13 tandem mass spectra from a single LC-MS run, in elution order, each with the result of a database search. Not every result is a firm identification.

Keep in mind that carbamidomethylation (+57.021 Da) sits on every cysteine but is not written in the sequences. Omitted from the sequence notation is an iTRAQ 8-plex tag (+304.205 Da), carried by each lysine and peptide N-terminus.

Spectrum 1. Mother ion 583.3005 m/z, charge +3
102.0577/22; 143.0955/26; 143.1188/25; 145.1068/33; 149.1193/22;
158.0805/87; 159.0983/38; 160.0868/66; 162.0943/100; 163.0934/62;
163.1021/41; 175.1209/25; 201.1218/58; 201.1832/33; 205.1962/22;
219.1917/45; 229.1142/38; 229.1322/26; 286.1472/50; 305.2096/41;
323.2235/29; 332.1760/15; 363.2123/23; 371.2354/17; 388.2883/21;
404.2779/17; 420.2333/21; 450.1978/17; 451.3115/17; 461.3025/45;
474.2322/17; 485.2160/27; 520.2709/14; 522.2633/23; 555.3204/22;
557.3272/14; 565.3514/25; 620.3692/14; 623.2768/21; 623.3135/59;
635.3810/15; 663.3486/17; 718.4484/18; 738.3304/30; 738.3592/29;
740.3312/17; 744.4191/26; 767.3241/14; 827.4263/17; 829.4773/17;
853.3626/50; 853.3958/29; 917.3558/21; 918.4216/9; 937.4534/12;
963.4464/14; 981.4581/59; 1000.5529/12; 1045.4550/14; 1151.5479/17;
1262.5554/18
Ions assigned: no assignments
Proposed peptide: no peptide assigned

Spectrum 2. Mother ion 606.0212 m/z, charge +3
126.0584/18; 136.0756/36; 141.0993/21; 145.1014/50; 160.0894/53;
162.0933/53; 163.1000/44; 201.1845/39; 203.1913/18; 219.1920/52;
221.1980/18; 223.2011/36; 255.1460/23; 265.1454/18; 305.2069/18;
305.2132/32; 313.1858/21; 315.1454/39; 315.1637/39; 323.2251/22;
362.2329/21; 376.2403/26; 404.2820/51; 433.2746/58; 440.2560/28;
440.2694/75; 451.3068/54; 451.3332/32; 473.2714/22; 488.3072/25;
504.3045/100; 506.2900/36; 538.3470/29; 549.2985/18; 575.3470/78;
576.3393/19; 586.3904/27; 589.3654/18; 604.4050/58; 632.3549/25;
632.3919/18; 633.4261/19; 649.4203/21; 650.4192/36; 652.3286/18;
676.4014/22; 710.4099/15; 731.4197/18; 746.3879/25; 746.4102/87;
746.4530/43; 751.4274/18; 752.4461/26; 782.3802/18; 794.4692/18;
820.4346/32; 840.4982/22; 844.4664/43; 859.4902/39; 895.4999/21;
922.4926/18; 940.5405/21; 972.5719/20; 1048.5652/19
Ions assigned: no assignments
Proposed peptide: unknown

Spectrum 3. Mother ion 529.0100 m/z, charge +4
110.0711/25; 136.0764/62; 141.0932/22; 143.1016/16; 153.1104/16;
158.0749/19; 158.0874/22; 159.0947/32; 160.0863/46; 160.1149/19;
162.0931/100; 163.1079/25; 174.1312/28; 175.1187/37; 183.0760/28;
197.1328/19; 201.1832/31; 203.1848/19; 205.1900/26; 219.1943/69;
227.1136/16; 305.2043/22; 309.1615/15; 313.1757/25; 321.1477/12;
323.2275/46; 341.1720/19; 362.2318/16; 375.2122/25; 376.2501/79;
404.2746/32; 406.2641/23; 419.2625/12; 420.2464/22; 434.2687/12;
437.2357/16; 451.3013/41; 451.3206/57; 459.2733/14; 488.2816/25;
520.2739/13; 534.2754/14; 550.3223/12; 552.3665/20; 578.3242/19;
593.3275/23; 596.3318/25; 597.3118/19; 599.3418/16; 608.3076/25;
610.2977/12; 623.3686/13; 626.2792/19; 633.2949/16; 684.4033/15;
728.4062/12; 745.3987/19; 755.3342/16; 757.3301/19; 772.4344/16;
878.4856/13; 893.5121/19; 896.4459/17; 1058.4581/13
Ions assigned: no assignments
Proposed peptide: unidentified

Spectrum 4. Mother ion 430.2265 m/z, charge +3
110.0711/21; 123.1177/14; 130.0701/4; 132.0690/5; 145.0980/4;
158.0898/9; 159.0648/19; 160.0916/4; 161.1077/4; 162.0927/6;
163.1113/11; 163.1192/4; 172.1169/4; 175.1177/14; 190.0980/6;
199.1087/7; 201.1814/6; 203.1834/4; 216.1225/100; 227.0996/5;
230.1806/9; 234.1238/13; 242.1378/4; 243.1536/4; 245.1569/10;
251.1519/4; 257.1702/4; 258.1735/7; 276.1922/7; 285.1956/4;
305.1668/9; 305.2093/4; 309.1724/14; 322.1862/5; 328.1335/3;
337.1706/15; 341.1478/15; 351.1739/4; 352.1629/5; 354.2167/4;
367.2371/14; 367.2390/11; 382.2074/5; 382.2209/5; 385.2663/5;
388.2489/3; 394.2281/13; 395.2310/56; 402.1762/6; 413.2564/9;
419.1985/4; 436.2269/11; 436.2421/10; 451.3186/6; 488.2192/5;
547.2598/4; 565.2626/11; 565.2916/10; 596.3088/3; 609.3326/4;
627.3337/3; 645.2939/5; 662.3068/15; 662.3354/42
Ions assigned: no assignments
Proposed peptide: none found

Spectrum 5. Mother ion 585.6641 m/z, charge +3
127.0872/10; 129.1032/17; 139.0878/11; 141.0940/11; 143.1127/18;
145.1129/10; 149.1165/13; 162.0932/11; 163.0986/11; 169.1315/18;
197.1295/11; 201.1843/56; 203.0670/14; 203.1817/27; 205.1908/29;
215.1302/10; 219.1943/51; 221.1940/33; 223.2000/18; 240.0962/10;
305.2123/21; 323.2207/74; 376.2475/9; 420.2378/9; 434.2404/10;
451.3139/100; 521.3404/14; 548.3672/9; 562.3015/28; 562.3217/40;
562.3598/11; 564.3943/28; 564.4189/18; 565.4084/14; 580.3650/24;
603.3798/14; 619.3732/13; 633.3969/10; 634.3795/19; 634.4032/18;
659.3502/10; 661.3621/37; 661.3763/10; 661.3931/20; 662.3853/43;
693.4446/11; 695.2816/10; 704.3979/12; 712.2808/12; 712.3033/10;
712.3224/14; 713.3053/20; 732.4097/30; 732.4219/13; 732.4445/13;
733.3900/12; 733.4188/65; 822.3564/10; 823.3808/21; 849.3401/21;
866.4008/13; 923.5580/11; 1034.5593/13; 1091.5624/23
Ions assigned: 451.3139 y1, 562.3217 b2, 580.3650 y2, 305.2123 cleaved tag, 562.3598 y2-H2O, 661.3763 y9^2
Proposed peptide: EQRLSAADEK - 40%

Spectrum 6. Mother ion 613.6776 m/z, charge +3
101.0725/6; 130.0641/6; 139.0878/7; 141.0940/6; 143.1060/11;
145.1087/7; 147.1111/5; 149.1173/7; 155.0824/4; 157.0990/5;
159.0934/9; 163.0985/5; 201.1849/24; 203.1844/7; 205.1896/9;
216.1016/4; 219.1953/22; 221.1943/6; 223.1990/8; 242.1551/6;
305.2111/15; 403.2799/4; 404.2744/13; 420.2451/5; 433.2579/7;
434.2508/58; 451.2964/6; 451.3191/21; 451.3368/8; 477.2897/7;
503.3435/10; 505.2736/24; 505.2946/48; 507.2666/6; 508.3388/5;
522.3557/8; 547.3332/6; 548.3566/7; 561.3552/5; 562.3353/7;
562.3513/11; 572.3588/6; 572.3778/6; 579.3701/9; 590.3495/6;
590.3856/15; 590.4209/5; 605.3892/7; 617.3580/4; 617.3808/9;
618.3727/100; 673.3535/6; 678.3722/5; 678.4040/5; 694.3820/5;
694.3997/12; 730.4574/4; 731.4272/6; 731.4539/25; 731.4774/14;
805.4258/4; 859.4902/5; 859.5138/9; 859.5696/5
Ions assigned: 618.3727 b3, 434.2508 b1, 505.2946 b2, 731.4539 b4, 451.3191 y1, 590.3856 a3, 305.2111 cleaved tag, 694.3997 y3, 562.3513 y2-NH3, 579.3701 y2, 859.5138 b5, 477.2897 a2, 805.4258 y4-NH3
Proposed peptide: EALLQASQDQK - 95%
Formula: C65[13C]14H135N21[15N]2O26
Calculated monoisotopic mass: 1838.0359 Da
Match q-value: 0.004
Source protein: FERM domain-containing protein (MSN, A0ABI7X2K5)

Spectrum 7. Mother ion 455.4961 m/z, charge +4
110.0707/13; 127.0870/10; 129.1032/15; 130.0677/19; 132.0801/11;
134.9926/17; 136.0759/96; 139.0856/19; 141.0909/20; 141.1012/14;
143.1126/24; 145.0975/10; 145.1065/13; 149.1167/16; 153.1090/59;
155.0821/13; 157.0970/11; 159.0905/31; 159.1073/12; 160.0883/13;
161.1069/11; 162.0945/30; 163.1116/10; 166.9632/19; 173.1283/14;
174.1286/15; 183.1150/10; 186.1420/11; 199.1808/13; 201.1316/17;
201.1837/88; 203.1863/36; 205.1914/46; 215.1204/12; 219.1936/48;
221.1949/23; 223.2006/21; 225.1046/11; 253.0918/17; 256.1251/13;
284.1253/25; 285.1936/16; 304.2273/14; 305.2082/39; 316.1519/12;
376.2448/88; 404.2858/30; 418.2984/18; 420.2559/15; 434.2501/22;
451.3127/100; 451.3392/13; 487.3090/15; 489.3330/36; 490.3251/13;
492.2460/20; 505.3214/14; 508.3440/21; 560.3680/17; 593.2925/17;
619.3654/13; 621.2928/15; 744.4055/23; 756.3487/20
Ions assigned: no assignments
Proposed peptide: unknown

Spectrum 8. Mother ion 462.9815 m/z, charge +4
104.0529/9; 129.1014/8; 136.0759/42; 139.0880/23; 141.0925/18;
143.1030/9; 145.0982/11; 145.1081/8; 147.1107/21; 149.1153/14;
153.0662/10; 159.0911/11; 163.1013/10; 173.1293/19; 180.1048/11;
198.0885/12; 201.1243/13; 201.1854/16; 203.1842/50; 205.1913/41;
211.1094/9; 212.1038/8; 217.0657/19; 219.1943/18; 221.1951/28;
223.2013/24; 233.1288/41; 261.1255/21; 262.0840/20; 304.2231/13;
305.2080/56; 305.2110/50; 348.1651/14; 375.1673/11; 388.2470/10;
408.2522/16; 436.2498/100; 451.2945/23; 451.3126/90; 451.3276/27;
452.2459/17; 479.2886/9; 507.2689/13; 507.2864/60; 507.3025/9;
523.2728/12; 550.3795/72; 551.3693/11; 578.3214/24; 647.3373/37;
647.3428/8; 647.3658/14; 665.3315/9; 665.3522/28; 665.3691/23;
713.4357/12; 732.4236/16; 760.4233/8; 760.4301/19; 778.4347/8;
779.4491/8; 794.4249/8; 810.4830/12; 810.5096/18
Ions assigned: no assignments
Proposed peptide: unidentified

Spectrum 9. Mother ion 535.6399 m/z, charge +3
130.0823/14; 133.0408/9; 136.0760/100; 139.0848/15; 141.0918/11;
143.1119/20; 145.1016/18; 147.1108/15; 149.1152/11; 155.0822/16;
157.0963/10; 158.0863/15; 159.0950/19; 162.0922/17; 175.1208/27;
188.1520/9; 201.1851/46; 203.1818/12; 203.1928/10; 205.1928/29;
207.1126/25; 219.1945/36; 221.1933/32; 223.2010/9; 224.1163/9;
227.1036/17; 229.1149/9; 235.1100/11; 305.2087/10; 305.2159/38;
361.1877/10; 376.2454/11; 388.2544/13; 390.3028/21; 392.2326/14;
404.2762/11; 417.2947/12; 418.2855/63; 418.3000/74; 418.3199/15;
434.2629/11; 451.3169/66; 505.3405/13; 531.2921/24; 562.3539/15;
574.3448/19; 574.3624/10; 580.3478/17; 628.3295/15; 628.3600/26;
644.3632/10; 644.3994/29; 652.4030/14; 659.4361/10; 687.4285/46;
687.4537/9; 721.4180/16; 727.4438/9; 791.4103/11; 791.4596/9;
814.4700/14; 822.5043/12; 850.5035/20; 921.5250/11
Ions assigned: 418.3000 b1, 451.3169 y1, 305.2159 cleaved tag, 644.3994 b3, 390.3028 a1, 562.3539 y2-H2O, 814.4700 y4, 791.4596 b4, 727.4438 y3
Proposed peptide: LPEFSFEK - 55%

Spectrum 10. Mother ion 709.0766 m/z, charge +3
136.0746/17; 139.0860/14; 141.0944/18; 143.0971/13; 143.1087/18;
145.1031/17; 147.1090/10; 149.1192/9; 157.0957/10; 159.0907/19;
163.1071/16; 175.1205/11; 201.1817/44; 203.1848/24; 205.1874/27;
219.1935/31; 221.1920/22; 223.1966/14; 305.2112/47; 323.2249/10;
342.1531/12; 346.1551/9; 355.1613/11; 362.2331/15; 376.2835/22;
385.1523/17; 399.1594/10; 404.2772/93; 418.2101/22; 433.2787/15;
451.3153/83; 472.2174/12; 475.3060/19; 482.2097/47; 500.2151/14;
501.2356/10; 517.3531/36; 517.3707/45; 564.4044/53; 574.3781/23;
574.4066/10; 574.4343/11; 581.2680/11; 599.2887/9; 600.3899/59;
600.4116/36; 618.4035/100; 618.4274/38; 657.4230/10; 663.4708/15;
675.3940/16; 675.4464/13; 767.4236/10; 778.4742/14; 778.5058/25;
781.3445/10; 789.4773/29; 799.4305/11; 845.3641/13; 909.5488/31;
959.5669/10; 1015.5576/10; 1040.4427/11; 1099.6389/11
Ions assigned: no assignments
Proposed peptide: no peptide assigned

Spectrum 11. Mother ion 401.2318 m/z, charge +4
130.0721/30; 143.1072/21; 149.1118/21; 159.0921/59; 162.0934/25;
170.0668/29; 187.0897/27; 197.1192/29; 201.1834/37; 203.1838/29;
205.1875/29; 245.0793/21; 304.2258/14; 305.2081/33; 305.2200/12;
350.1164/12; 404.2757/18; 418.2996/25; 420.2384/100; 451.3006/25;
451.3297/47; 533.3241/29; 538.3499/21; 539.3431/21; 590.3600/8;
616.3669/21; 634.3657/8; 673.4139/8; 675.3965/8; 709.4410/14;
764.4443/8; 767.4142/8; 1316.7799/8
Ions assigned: 420.2384 b1, 159.0921 W immonium, 533.3241 b2, 538.3499 y2, 616.3669 b3-H2O, 634.3657 b3
Proposed peptide: DITMWLSK - 55%

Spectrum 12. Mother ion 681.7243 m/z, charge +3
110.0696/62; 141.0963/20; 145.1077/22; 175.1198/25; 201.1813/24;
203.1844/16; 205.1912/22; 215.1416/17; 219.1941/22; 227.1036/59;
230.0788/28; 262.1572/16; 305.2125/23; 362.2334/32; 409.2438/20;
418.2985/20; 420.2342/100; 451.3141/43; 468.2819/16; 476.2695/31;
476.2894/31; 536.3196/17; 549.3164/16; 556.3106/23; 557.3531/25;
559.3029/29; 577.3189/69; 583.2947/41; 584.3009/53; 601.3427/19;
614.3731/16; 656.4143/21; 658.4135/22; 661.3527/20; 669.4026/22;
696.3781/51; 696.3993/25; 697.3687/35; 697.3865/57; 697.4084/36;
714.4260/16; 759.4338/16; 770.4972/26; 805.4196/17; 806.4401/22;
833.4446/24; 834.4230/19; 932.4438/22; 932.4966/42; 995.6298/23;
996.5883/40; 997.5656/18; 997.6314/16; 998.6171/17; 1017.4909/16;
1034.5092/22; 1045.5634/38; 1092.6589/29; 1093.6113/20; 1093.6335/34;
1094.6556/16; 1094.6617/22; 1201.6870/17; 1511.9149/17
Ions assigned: no assignments
Proposed peptide: no confident match

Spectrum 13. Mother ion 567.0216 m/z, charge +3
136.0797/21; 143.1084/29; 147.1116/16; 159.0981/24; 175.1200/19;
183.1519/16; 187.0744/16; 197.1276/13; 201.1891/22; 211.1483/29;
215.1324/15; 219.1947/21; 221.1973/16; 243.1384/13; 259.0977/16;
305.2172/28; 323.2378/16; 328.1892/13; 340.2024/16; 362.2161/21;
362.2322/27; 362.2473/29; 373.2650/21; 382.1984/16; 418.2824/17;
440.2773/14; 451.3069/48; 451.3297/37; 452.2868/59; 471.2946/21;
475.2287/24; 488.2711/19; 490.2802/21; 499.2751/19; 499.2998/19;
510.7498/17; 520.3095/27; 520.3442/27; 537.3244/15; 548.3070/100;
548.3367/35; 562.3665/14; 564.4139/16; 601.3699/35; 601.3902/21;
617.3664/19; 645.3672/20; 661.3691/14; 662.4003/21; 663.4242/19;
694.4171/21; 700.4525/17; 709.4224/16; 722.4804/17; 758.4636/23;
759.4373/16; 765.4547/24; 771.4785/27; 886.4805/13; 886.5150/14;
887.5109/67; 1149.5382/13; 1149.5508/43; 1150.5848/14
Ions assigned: no assignments
Proposed peptide: unidentified

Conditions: Organism: Felis catus. Experimental condition: time: 7 days post-infection. The digest was prepared with trypsin. The instrument in this experiment was TripleTOF 5600.